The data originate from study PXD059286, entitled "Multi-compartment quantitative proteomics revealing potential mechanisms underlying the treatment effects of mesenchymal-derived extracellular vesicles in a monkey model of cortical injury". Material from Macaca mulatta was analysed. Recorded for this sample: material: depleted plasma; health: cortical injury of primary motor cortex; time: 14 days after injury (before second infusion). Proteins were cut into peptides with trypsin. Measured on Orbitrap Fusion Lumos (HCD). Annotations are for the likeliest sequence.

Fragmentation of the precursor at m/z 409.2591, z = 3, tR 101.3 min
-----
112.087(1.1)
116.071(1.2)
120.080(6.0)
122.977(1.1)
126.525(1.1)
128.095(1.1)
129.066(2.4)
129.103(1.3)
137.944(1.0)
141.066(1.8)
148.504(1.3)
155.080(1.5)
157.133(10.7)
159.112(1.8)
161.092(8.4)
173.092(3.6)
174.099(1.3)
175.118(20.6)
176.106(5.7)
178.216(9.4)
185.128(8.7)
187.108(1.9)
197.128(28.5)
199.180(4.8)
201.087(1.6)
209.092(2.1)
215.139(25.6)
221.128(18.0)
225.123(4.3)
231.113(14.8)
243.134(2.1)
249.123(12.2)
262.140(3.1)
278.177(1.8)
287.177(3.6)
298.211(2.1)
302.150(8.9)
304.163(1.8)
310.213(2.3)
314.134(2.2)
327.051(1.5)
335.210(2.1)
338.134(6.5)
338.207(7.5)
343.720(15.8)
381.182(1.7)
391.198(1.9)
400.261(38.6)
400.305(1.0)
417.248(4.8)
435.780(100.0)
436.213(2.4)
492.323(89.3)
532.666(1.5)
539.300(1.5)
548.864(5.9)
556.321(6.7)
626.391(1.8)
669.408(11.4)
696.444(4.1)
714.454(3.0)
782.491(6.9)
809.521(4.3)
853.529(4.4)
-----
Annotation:
175.118  y1+ +R
304.163  y2+ +E
417.248  y3+ +L
287.177  y4++ +R
343.720  y5++ +I
400.261  y6++ +L
435.780  y7++ +A
492.323  y8++ +L
548.864  y9++ +L
243.134  b2+ +EL
809.521  b7+
556.321  y4-NH3+
669.408  y5-NH3+
335.210  y5-NH3++
782.491  y6-NH3+
853.529  y7-NH3+
225.123  b2-H2O+
338.207  b3-H2O+
215.139  a2+
157.133  internal LA-CO
185.128  internal LA
298.211  internal LLA
112.087  immonium R-NH3
Assignment: ELLALIRLER [0.99]
Modified residues: none; Theoretical neutral mass: 1224.7554 Da; Mass error: +0.1 ppm; Share of listed intensity explained: 68%; Bond coverage: 9 of 9; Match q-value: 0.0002; Source protein: Extracellular matrix protein 1 (ECM1, A0A5K1UPK1); Neutral mass: 1224.755 Da; Order not shown by the fragments: none